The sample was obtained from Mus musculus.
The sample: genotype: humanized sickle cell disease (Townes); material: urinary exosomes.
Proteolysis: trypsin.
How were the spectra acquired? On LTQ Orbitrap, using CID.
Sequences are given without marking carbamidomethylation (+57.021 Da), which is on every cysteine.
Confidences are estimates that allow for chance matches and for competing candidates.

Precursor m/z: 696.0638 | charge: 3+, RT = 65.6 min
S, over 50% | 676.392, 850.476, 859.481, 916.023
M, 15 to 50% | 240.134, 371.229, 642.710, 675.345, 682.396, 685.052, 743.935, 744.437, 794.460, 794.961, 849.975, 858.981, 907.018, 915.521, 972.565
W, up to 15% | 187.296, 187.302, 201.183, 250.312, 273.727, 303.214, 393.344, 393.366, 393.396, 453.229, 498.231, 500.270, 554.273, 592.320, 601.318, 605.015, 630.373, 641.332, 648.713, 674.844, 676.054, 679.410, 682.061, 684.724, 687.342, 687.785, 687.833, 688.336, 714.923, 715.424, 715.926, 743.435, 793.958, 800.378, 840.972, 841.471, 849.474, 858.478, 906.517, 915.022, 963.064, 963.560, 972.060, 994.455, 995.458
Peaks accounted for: 240.134 -> b2-H2O; 303.214 -> y2; 371.229 -> b3; 500.270 -> b4; 601.318 -> b5; 714.923 -> y13 2+; 743.435 -> y14 2+; 793.958 -> y15 2+; 841.471 -> y7-NH3; 849.474 -> y16-H2O 2+; 858.478 -> y16 2+; 915.022 -> y17 2+
Putative peptide: [+43.0058]-TLLETGGISVLTLDVLDKR 40%
Precursor neutral mass: 2085.170 Da